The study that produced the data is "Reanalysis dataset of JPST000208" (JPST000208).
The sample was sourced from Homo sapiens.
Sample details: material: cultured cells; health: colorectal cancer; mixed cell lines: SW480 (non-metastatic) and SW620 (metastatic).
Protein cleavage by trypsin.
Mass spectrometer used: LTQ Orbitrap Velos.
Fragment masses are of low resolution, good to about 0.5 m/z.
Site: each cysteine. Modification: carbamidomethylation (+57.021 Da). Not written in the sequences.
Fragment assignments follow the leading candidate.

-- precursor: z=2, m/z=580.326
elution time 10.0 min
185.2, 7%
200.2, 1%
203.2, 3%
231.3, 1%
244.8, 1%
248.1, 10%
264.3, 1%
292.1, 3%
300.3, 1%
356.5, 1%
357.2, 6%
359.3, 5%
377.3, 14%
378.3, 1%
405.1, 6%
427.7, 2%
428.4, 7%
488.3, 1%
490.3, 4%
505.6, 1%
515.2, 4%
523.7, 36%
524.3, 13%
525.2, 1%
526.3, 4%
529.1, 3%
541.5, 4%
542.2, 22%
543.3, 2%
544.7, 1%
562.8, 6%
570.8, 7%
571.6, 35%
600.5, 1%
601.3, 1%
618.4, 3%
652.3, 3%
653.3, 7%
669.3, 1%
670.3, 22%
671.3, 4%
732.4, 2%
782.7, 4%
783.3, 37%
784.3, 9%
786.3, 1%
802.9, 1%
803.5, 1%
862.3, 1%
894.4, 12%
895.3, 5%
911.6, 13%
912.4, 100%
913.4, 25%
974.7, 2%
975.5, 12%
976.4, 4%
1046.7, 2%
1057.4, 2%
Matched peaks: 248.1 [y2] | 357.2 [b4] | 359.3 [y3-H2O] | 377.3 [y3] | 378.3 [y3 M+1] | 428.4 [b5] | 523.7 [y10^2] | 571.6 [precursor-H2O^2] | 783.3 [b8] | 784.3 [b8 M+1] | 894.4 [b9-H2O] | 895.3 [b9-H2O M+1] | 912.4 [b9] | 913.4 [b9 M+1]
Peptide matches:
#1 LEGGAAKRETK | 0.75
Observed mass: 1158.637 Da